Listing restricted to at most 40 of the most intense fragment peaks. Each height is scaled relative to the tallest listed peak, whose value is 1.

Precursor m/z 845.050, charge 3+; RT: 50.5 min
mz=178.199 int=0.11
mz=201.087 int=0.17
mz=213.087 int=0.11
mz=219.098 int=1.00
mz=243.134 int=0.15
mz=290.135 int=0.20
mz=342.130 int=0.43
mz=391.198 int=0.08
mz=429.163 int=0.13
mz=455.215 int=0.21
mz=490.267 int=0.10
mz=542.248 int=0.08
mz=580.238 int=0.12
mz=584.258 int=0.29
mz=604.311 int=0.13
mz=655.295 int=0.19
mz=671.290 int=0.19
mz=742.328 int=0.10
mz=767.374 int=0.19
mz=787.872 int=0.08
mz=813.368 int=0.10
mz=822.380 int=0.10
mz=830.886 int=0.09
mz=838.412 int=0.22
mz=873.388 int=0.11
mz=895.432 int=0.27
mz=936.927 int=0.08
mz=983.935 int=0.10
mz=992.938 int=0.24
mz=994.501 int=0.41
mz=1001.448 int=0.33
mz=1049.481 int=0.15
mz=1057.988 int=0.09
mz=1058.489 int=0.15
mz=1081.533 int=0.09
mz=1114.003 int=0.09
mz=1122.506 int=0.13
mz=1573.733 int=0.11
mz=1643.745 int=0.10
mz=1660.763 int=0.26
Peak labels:
219.098 y2 +AE
290.135 y3 +A
873.388 y8
391.198 b3 +FDK
490.267 b4 +V
604.311 b5 +N
767.374 b6 +Y
838.412 b7 +A
895.432 b8 +G
994.501 b9 +V
1081.533 b10 +S
1573.733 b14
1660.763 b15 +S
830.886 b15^2
936.927 b17^2 +PD
1001.448 b18^2 +E
1057.988 b19^2 +L
1122.506 b20^2 +E
201.087 y2-H2O
1643.745 b15-NH3
822.380 b15-NH3^2
992.938 b18-NH3^2
1049.481 b19-NH3^2
1114.003 b20-NH3^2
213.087 internal-PD
243.134 internal-EL
342.130 internal-PDE
429.163 internal-SPDE
455.215 internal-PDEL
584.258 internal-PDELE
655.295 internal-PDELEA
1058.489 b19^2 13C
Shortlist:
1) FDKVNYAGVSTNNYSPDELEAAE | 0.99
Chemical formula: C110H161N27O42 | Share of listed intensity explained: 88% | Bond coverage: 15 of 22 | Precursor neutral mass: 2532.128 Da | Residues whose order the peaks leave open: F1-K3, T11-Y14, P16-D17, A22-E23

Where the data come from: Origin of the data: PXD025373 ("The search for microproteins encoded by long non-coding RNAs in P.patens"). Sample origin: Physcomitrium patens. Recorded for this sample: material: gametophore; extract: endogenous peptides. The peptides were measured without protease digestion. Precursors were fragmented using HCD; instrument: Q Exactive HF.